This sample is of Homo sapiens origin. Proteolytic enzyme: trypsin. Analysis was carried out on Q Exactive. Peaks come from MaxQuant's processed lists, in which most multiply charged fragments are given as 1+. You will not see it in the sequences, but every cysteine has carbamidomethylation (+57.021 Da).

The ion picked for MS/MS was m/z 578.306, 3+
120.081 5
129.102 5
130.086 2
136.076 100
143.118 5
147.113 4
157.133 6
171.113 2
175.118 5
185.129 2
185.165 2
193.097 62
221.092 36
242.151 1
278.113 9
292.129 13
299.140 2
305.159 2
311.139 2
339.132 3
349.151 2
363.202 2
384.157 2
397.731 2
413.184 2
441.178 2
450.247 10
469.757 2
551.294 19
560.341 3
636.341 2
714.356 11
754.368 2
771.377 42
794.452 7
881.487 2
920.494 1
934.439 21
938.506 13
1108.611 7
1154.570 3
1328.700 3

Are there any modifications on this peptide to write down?
No modifications to list.

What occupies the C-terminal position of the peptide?
Lysine, K.

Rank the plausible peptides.
GYAIGYGIGSPHAQTIK
Estimated confidence: very strong, 99%

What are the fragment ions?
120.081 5 none
129.102 5 y1-H2O
130.086 2 y1-NH3
136.076 100 immonium Y
143.118 5 internal-IG-CO
147.113 4 y1
157.133 6 internal-AI-CO
171.113 2 internal-IG
175.118 5 none
185.129 2 internal-AI
185.165 2 none
193.097 62 a2
221.092 36 b2
242.151 1 internal-AIG
278.113 9 internal-GYG
292.129 13 b3
299.140 2 none
305.159 2 none
311.139 2 none
339.132 3 none
349.151 2 none
363.202 2 none
384.157 2 none
397.731 2 y7(2+)
413.184 2 none
441.178 2 none
450.247 10 none
469.757 2 y9(2+)
551.294 19 none
560.341 3 y5
636.341 2 y12(2+)
714.356 11 none
754.368 2 none
771.377 42 none
794.452 7 y7
881.487 2 y8
920.494 1 y9-H2O
934.439 21 none
938.506 13 y9
1108.611 7 y11
1154.570 3 none
1328.700 3 y13